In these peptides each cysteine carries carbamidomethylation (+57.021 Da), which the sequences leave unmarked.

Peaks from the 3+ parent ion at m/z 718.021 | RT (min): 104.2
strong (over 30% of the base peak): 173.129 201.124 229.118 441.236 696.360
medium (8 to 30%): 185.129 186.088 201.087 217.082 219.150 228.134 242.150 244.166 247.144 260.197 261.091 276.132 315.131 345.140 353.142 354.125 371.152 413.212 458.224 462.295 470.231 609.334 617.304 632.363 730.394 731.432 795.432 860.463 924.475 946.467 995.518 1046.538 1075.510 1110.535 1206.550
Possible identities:
1. SLSEQLANAQDAEVSM[Oxidation]TTLK (very likely, 90%)
Formula: C88H150N24O36S
Monoisotopic mass: 2151.0365 Da
Intensity explained: 48%
Source protein: Dynein regulatory complex subunit 4 (CELE_Y18D10A.11, Q9XW20)
Protein positions: 121-140
Stretches of unproven order: S1-L2, S3-Q10, L19-K20
Fragment matches: 173.129 -> a2; 201.124 -> b2; 260.197 -> y2; 315.131 -> int AQD; 345.140 -> int SEQ; 458.224 -> int LSEQ; 462.295 -> y4; 609.334 -> y5; 632.363 -> y6-CH4SO; 696.360 -> y6; 731.432 -> y7-CH4SO; 795.432 -> y7; 924.475 -> y8; 995.518 -> y9; 1046.538 -> y10-CH4SO; 1110.535 -> y10

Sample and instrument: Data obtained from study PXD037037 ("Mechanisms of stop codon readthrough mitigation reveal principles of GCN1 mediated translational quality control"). Species listed for the study: Caenorhabditis elegans and Homo sapiens. The peptides result from digestion with trypsin. Acquisition details: instrument Q Exactive HF, fragmentation HCD.